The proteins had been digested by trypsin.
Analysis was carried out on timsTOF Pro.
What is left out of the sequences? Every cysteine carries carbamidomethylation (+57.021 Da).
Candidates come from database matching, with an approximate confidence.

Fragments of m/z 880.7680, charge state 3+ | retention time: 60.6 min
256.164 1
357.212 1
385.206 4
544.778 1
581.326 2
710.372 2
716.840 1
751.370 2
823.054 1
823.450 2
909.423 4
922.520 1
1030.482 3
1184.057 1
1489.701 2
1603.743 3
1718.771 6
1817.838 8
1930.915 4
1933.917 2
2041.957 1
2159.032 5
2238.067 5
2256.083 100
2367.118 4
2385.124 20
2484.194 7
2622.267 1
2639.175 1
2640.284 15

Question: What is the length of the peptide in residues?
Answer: 24 residues.

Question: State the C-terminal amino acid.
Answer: Residue: arginine (R).

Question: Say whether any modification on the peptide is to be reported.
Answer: No, none to report.

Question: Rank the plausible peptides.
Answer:
1) GVVEPVELVDNGDQTHTVNYTPTR - 0.99

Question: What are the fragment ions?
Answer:
* 751.370 = y6+
* 544.778 = y9++
* 716.840 = y12++
* 1489.701 = y13+
* 1603.743 = y14+
* 1718.771 = y15+
* 1817.838 = y16+
* 909.423 = y16++
* 1930.915 = y17+
* 1030.482 = y18++
* 2159.032 = y19+
* 2256.083 = y20+
* 2385.124 = y21+
* 2484.194 = y22+
* 256.164 = b3+
* 385.206 = b4+
* 581.326 = b6+
* 710.372 = b7+
* 823.450 = b8+
* 922.520 = b9+
* 2041.957 = y18-H2O+
* 2238.067 = y20-H2O+
* 2367.118 = y21-H2O+
* 1184.057 = y21-H2O++
* 357.212 = a4+
* 2640.284 = precursor+

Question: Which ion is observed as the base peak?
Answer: For m/z 2256.083, the assignment is y20+: the last 20 residues (PVELVDNGDQTHTVNYTPTR), charge 1+.

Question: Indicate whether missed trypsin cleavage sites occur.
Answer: No missed cleavages.